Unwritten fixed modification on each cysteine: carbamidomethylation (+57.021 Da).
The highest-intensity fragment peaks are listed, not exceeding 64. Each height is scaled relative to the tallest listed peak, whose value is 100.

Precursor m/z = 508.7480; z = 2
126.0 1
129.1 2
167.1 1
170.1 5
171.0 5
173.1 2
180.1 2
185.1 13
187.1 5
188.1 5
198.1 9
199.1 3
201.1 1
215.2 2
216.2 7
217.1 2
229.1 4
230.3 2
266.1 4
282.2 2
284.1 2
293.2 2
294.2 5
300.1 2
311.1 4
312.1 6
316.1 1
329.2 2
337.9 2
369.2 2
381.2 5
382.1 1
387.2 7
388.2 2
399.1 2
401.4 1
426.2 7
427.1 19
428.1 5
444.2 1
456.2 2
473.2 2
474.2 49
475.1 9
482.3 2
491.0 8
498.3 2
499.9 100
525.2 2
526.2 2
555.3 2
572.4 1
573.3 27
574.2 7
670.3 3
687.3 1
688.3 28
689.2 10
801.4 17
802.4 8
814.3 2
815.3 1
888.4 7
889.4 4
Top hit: QSLDVSSDR[Label:13C(6)15N(4)]
Chance of being right: 99%
PTMs: a heavy SILAC label on R9
Bond coverage: 7 of 8
Measured neutral mass: 1015.481 Da
Order not fixed by the main ion series: S7-D8
Explained peaks: y1 185.1, y3 387.2, y4 474.2, y5 573.3, y6 688.3, y7 801.4, y8 888.4, b2 216.2, b3 329.2, y2-H2O 282.2, y4-H2O 456.2, y6-H2O 670.3, b2-H2O 198.1, b3-H2O 311.1, b3-NH3 312.1, b4-H2O 426.2, b4-NH3 427.1, a2 188.1, precursor-H2O++ 499.9, y3 iso1 388.2, b4-NH3 iso1 428.1, y4 iso1 475.1, y5 iso1 574.2, y6 iso1 689.2, y7 iso1 802.4, y8 iso1 889.4

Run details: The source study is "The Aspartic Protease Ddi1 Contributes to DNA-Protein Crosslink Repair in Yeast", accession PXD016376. Sample species: Saccharomyces cerevisiae. Chromatin pellets in 8 M urea, reduced/alkylated, Benzonase plus LysC then trypsin digestion, C18 desalting; 50 cm C18 nano-LC (nLC1000) on Orbitrap Fusion, HCD/EThcD fragmentation, ion-trap MS/MS, SILAC quantification. Proteins were subjected to digestion with trypsin. Instrument used: Orbitrap Fusion. Fragmentation used: HCD. Low-resolution MS/MS; allow 0.5 m/z on fragment masses.